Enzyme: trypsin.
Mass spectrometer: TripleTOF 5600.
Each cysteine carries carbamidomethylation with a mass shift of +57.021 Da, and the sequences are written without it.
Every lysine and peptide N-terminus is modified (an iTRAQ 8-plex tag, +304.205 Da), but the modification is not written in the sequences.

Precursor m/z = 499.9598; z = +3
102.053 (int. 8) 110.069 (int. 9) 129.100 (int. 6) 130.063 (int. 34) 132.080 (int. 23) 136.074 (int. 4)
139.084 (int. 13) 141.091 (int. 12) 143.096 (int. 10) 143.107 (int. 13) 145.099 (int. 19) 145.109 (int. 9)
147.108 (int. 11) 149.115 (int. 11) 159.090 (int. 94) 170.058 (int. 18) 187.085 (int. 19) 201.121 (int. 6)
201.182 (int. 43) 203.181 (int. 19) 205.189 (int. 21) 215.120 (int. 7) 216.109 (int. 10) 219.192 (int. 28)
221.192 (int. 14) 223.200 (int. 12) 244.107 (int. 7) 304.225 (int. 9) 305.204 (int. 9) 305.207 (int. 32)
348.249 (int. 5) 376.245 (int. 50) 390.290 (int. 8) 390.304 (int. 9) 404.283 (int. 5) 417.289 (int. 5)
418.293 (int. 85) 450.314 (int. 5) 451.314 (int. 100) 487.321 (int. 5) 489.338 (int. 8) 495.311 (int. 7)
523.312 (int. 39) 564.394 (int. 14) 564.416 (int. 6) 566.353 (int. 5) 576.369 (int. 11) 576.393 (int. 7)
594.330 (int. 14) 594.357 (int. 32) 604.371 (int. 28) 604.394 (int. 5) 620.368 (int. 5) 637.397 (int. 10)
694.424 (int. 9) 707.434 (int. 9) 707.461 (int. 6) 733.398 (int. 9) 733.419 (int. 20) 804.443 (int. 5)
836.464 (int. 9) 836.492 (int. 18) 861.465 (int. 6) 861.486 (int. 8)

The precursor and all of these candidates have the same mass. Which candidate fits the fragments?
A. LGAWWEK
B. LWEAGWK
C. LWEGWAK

Option B.

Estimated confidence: 99%
Labelled peaks: [(451.314, "y1+"), (159.090, "imm W"), (418.293, "b1+"), (604.371, "b2+"), (733.419, "b3+"), (637.397, "y2+"), (390.304, "a1+"), (694.424, "y3+"), (861.486, "b5+"), (102.053, "imm E"), (576.393, "a2+"), (620.368, "y2-NH3+"), (804.443, "b4+")]